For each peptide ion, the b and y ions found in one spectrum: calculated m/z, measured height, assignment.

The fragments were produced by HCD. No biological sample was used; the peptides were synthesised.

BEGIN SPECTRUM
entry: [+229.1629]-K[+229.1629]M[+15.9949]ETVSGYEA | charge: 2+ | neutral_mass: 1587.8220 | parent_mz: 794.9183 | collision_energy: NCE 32
- m/z: 219.0975 Int.: 13 = y2
- m/z: 382.1609 Int.: 8 = y3
- m/z: 439.1823 Int.: 1 = y4
- m/z: 526.2144 Int.: 6 = y5
- m/z: 532.3148 Int.: 52 = b5++
- m/z: 575.8307 Int.: 53 = b6++
- m/z: 587.4281 Int.: 13 = b1
- m/z: 604.3415 Int.: 90 = b7++
- m/z: 625.2828 Int.: 1 = y6
- m/z: 685.8732 Int.: 83 = b8++
- m/z: 750.3944 Int.: 100 = b9++
- m/z: 863.5061 Int.: 3 = b3
- m/z: 964.5538 Int.: 5 = b4
- m/z: 1063.6222 Int.: 6 = b5
- m/z: 1150.6542 Int.: 4 = b6
- m/z: 1207.6757 Int.: 5 = b7
- m/z: 1370.7390 Int.: 8 = b8
END SPECTRUM

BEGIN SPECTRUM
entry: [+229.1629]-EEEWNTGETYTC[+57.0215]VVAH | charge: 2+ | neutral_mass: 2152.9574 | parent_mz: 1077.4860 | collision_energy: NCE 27
- m/z: 156.0768 Int.: 100 = y1
- m/z: 227.1139 Int.: 74 = y2
- m/z: 326.1823 Int.: 36 = y3
- m/z: 359.2128 Int.: 7 = b1
- m/z: 425.2507 Int.: 9 = y4
- m/z: 488.2554 Int.: 9 = b2
- m/z: 585.2814 Int.: 10 = y5
- m/z: 617.2980 Int.: 17 = b3
- m/z: 686.3290 Int.: 11 = y6
- m/z: 803.3773 Int.: 12 = b4
- m/z: 849.3923 Int.: 4 = y7
- m/z: 917.4202 Int.: 20 = b5
- m/z: 950.4400 Int.: 6 = y8
- m/z: 1018.4679 Int.: 17 = b6
- m/z: 1075.4894 Int.: 6 = b7
- m/z: 1136.5040 Int.: 5 = y10
- m/z: 1204.5320 Int.: 26 = b8
- m/z: 1237.5518 Int.: 4 = y11
- m/z: 1305.5796 Int.: 19 = b9
- m/z: 1351.5947 Int.: 2 = y12
- m/z: 1468.6429 Int.: 11 = b10
- m/z: 1537.6740 Int.: 2 = y13
- m/z: 1569.6907 Int.: 7 = b11
- m/z: 1729.7213 Int.: 5 = b12
- m/z: 1828.7897 Int.: 5 = b13
- m/z: 1927.8582 Int.: 7 = b14
- m/z: 1998.8953 Int.: 5 = b15
END SPECTRUM

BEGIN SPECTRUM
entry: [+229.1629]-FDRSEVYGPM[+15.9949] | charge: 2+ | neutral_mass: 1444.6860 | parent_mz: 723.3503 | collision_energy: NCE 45
- m/z: 166.0532 Int.: 45 = y1
- m/z: 263.1060 Int.: 84 = y2
- m/z: 320.1275 Int.: 24 = y3
- m/z: 377.2386 Int.: 26 = b1
- m/z: 432.7243 Int.: 100 = b5++
- m/z: 482.2585 Int.: 18 = b6++
- m/z: 492.2656 Int.: 80 = b2
- m/z: 563.7902 Int.: 9 = b7++
- m/z: 592.3009 Int.: 14 = b8++
- m/z: 648.3667 Int.: 11 = b3
- m/z: 864.4413 Int.: 32 = b5
- m/z: 963.5097 Int.: 8 = b6
END SPECTRUM

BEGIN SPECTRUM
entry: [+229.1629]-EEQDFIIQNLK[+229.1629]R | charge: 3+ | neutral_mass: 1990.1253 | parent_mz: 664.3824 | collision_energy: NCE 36
- m/z: 175.1190 Int.: 41 = y1
- m/z: 266.6920 Int.: 2 = y2++
- m/z: 323.2341 Int.: 5 = y3++
- m/z: 359.2128 Int.: 24 = b1
- m/z: 380.2556 Int.: 5 = y4++
- m/z: 444.2849 Int.: 6 = y5++
- m/z: 488.2554 Int.: 21 = b2
- m/z: 500.8269 Int.: 9 = y6++
- m/z: 532.3768 Int.: 3 = y2
- m/z: 557.3689 Int.: 6 = y7++
- m/z: 616.3140 Int.: 11 = b3
- m/z: 630.9031 Int.: 70 = y8++
- m/z: 645.4609 Int.: 3 = y3
- m/z: 688.4166 Int.: 6 = y9++
- m/z: 731.3409 Int.: 100 = b4
- m/z: 752.4459 Int.: 15 = y10++
- m/z: 759.5038 Int.: 9 = y4
- m/z: 816.9672 Int.: 20 = y11++
- m/z: 878.4093 Int.: 59 = b5
- m/z: 887.5624 Int.: 15 = y5
- m/z: 909.0141 Int.: 29 = b11++
- m/z: 991.4934 Int.: 38 = b6
- m/z: 1000.6465 Int.: 18 = y6
- m/z: 1104.5775 Int.: 11 = b7
- m/z: 1113.7306 Int.: 5 = y7
- m/z: 1232.6360 Int.: 3 = b8
- m/z: 1260.7990 Int.: 3 = y8
- m/z: 1375.8259 Int.: 3 = y9
- m/z: 1459.7631 Int.: 2 = b10
END SPECTRUM

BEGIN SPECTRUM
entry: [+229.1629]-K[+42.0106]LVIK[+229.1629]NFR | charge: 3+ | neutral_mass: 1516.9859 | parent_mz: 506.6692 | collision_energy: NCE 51
- m/z: 175.1190 Int.: 47 = y1
- m/z: 200.6415 Int.: 6 = b1++
- m/z: 322.1874 Int.: 11 = y2
- m/z: 400.2757 Int.: 100 = b1
- m/z: 436.2303 Int.: 7 = y3
- m/z: 503.3240 Int.: 3 = y6++
- m/z: 513.3598 Int.: 54 = b2
- m/z: 541.8887 Int.: 2 = b5++
- m/z: 559.8660 Int.: 2 = y7++
- m/z: 598.9102 Int.: 2 = b6++
- m/z: 612.4282 Int.: 33 = b3
- m/z: 725.5123 Int.: 6 = b4
- m/z: 793.4882 Int.: 2 = y4
- m/z: 906.5723 Int.: 3 = y5
- m/z: 1005.6407 Int.: 3 = y6
- m/z: 1118.7247 Int.: 3 = y7
END SPECTRUM

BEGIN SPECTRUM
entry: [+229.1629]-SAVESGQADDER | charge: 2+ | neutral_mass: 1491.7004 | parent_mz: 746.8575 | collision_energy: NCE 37
- m/z: 175.1190 Int.: 34 = y1
- m/z: 304.1616 Int.: 100 = y2
- m/z: 317.2022 Int.: 18 = b1
- m/z: 388.2393 Int.: 18 = b2
- m/z: 419.1885 Int.: 23 = y3
- m/z: 487.3078 Int.: 17 = b3
- m/z: 534.2155 Int.: 5 = y4
- m/z: 616.3503 Int.: 27 = b4
- m/z: 703.3824 Int.: 9 = b5
- m/z: 760.4039 Int.: 9 = b6
- m/z: 790.3326 Int.: 5 = y7
- m/z: 877.3646 Int.: 17 = y8
- m/z: 888.4624 Int.: 13 = b7
- m/z: 959.4995 Int.: 7 = b8
- m/z: 1006.4072 Int.: 10 = y9
- m/z: 1074.5265 Int.: 14 = b9
- m/z: 1105.4756 Int.: 11 = y10
- m/z: 1176.5127 Int.: 9 = y11
- m/z: 1189.5535 Int.: 30 = b10
- m/z: 1318.5961 Int.: 8 = b11
END SPECTRUM

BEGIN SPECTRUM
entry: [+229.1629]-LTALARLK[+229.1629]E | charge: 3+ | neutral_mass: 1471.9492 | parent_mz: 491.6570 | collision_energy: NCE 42
- m/z: 148.0604 Int.: 5 = y1
- m/z: 253.1628 Int.: 2 = y2++
- m/z: 343.2543 Int.: 32 = b1
- m/z: 387.7554 Int.: 5 = y4++
- m/z: 423.2740 Int.: 5 = y5++
- m/z: 428.2843 Int.: 15 = b6++
- m/z: 444.3019 Int.: 35 = b2
- m/z: 479.8160 Int.: 5 = y6++
- m/z: 505.3183 Int.: 52 = y2
- m/z: 515.3391 Int.: 100 = b3
- m/z: 565.8584 Int.: 28 = y8++
- m/z: 618.4024 Int.: 43 = y3
- m/z: 628.4232 Int.: 53 = b4
- m/z: 699.4603 Int.: 19 = b5
- m/z: 845.5406 Int.: 4 = y5
- m/z: 958.6247 Int.: 3 = y6
- m/z: 968.6454 Int.: 3 = b7
- m/z: 1029.6617 Int.: 3 = y7
- m/z: 1130.7095 Int.: 5 = y8
END SPECTRUM

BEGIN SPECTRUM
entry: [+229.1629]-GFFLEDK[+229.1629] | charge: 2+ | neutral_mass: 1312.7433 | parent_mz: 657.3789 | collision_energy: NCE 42
- m/z: 287.1917 Int.: 45 = b1
- m/z: 376.2757 Int.: 100 = y1
- m/z: 434.2601 Int.: 67 = b2
- m/z: 491.3027 Int.: 27 = y2
- m/z: 581.3285 Int.: 67 = b3
- m/z: 620.3453 Int.: 24 = y3
- m/z: 694.4125 Int.: 32 = b4
- m/z: 733.4293 Int.: 19 = y4
- m/z: 823.4551 Int.: 25 = b5
- m/z: 880.4977 Int.: 14 = y5
- m/z: 938.4821 Int.: 36 = b6
- m/z: 1027.5662 Int.: 6 = y6
END SPECTRUM

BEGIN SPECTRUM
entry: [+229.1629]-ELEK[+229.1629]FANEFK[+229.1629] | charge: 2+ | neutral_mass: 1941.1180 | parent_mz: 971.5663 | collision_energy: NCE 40
- m/z: 359.2128 Int.: 100 = b1
- m/z: 376.2757 Int.: 68 = y1
- m/z: 472.2969 Int.: 43 = b2
- m/z: 523.3442 Int.: 63 = y2
- m/z: 553.3365 Int.: 6 = b5++
- m/z: 588.8551 Int.: 5 = b6++
- m/z: 601.3395 Int.: 69 = b3
- m/z: 645.8765 Int.: 12 = b7++
- m/z: 652.3867 Int.: 24 = y3
- m/z: 671.4002 Int.: 12 = y7++
- m/z: 710.3978 Int.: 9 = b8++
- m/z: 735.9215 Int.: 3 = y8++
- m/z: 766.4297 Int.: 33 = y4
- m/z: 783.9321 Int.: 4 = b9++
- m/z: 792.4635 Int.: 14 = y9++
- m/z: 837.4668 Int.: 35 = y5
- m/z: 958.5974 Int.: 69 = b4
- m/z: 984.5352 Int.: 32 = y6
- m/z: 1105.6658 Int.: 38 = b5
- m/z: 1176.7029 Int.: 21 = b6
- m/z: 1290.7458 Int.: 29 = b7
- m/z: 1341.7931 Int.: 10 = y7
- m/z: 1419.7885 Int.: 16 = b8
- m/z: 1470.8357 Int.: 4 = y8
- m/z: 1566.8568 Int.: 5 = b9
- m/z: 1583.9198 Int.: 5 = y9
END SPECTRUM

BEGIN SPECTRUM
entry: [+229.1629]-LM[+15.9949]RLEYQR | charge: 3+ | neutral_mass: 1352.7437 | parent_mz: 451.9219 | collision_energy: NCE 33
- m/z: 175.1190 Int.: 79 = y1
- m/z: 233.6241 Int.: 5 = y3++
- m/z: 303.1775 Int.: 22 = y2
- m/z: 323.6990 Int.: 24 = b3++
- m/z: 343.2543 Int.: 35 = b1
- m/z: 354.6874 Int.: 5 = y5++
- m/z: 432.7379 Int.: 18 = y6++
- m/z: 444.7624 Int.: 45 = b5++
- m/z: 466.2408 Int.: 100 = y3
- m/z: 490.2897 Int.: 7 = b2
- m/z: 526.2940 Int.: 23 = b6++
- m/z: 590.3233 Int.: 27 = b7++
- m/z: 595.2834 Int.: 57 = y4
- m/z: 708.3675 Int.: 34 = y5
END SPECTRUM

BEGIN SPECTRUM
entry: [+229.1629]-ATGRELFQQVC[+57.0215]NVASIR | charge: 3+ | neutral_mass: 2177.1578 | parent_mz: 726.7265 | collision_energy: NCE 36
- m/z: 175.1190 Int.: 83 = y1
- m/z: 288.2030 Int.: 11 = y2
- m/z: 301.2073 Int.: 11 = b1
- m/z: 372.7137 Int.: 6 = b5++
- m/z: 375.2350 Int.: 6 = y3
- m/z: 429.2558 Int.: 6 = b6++
- m/z: 446.2722 Int.: 17 = y4
- m/z: 502.7899 Int.: 100 = b7++
- m/z: 566.8193 Int.: 28 = b8++
- m/z: 615.3776 Int.: 11 = b4
- m/z: 630.8485 Int.: 44 = b9++
- m/z: 659.3835 Int.: 22 = y6
- m/z: 680.3828 Int.: 33 = b10++
- m/z: 760.3981 Int.: 22 = b11++
- m/z: 817.4196 Int.: 61 = b12++
- m/z: 819.4141 Int.: 50 = y7
- m/z: 866.9537 Int.: 33 = b13++
- m/z: 902.4723 Int.: 22 = b14++
- m/z: 918.4825 Int.: 39 = y8
- m/z: 939.4861 Int.: 17 = y16++
- m/z: 945.9883 Int.: 17 = b15++
- m/z: 1002.5303 Int.: 28 = b16++
- m/z: 1004.5726 Int.: 22 = b7
- m/z: 1046.5411 Int.: 33 = y9
- m/z: 1174.5997 Int.: 22 = y10
- m/z: 1321.6681 Int.: 11 = y11
- m/z: 1434.7522 Int.: 11 = y12
END SPECTRUM

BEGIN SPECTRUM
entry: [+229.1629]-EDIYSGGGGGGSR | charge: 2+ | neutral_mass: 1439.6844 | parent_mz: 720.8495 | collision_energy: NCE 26
- m/z: 175.1190 Int.: 15 = y1
- m/z: 359.2128 Int.: 26 = b1
- m/z: 474.2397 Int.: 100 = b2
- m/z: 547.2583 Int.: 5 = y7
- m/z: 587.3238 Int.: 25 = b3
- m/z: 604.2798 Int.: 10 = y8
- m/z: 691.3118 Int.: 19 = y9
- m/z: 750.3871 Int.: 25 = b4
- m/z: 837.4192 Int.: 9 = b5
- m/z: 854.3751 Int.: 34 = y10
- m/z: 894.4406 Int.: 8 = b6
- m/z: 951.4621 Int.: 8 = b7
- m/z: 967.4592 Int.: 84 = y11
- m/z: 1065.5050 Int.: 8 = b9
- m/z: 1082.4861 Int.: 25 = y12
- m/z: 1122.5265 Int.: 6 = b10
- m/z: 1179.5480 Int.: 6 = b11
- m/z: 1266.5800 Int.: 9 = b12
END SPECTRUM